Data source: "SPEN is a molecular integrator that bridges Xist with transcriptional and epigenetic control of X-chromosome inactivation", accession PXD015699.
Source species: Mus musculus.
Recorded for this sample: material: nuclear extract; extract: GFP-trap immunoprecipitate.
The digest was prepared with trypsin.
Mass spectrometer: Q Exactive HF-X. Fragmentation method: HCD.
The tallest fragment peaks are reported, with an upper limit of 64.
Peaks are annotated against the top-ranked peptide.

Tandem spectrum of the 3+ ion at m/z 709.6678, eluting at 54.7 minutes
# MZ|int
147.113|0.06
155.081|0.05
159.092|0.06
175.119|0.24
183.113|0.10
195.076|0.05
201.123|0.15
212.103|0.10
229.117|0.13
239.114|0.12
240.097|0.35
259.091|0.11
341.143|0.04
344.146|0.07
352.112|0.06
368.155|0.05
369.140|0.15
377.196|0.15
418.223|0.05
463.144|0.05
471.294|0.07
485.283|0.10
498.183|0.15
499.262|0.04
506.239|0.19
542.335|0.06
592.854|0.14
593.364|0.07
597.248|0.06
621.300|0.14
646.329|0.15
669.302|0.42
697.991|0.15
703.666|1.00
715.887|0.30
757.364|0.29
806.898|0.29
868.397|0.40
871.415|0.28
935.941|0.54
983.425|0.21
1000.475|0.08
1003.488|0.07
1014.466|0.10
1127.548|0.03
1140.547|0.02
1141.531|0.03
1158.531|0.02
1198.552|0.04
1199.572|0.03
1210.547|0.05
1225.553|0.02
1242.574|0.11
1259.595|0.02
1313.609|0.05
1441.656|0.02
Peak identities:
y1 175.119
int(EV-CO) 201.123
int(EV) 229.117
b2-H2O 239.114
b2-NH3 240.097
int(EE) 259.091
b3-H2O 368.155
b3-NH3 369.140
y3 377.196
int(FRN) 418.223
b4-NH3 498.183
int(RNLD) 499.262
y4 506.239
b5-NH3 597.248
b10-H2O^2+ 621.300
y5 669.302
precursor-H2O^3+ 703.666
y12^2+ 757.364
y13^2+ 806.898
y7 868.397
y14^2+ 871.415
y15^2+ 935.941
y8 983.425
b8-NH3 1014.466
b9-NH3 1127.548
y10 1210.547
b10-NH3 1242.574
b10 1259.595
b11-NH3 1313.609
Hits:
  QQEEVFRNLDAQYEMAR	99%
Formula: C90H139N27O31S; Calculated mass: 2125.9851 Da; Matched intensity: 74%; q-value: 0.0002; Taxon: Mus musculus; Residues the ladder does not order: F6-R7, N8-L9, A11-Q12, M15-A16